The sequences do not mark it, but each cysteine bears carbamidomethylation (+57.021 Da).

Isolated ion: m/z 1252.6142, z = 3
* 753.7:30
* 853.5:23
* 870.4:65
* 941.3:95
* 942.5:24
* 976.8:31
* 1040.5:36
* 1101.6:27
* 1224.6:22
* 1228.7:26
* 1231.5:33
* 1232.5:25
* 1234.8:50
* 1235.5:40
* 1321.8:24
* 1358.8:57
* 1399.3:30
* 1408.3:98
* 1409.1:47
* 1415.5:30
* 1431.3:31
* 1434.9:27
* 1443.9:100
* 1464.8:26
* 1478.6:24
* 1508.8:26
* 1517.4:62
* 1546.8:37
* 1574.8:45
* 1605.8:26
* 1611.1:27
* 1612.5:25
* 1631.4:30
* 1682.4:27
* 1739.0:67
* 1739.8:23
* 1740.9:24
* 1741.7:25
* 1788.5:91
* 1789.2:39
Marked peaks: y7 = 870.4, y8 +A = 941.3, y9 +V = 1040.5, b23++ = 1358.8, b24++ +V = 1408.3, b25++ +A = 1443.9, b26++ +F = 1517.4, b28++ +NN = 1631.4, b30++ +TN = 1739.0, b31++ +V = 1788.5, y7-NH3 = 853.5, b21-H2O++ = 1228.7, b24-H2O++ = 1399.3, b25-H2O++ = 1434.9, y8 M+1 = 942.5
Proposed peptide: EASFEYLQNEGER[Label:13C(6)]LLLEAMDELEVAFNNTNVR[Label:13C(6)]
Probability correct: 60%
Measured neutral mass: 3754.821 Da

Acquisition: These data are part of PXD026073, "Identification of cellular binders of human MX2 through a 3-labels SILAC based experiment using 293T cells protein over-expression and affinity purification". This sample is of Homo sapiens origin. Experimental condition: strain: 293T; material: cell lysate; extract: streptavidin affinity purification. Proteins were proteolysed with trypsin. MS instrument: LTQ Orbitrap Velos. MS2 resolution: low (0.5 m/z tolerance).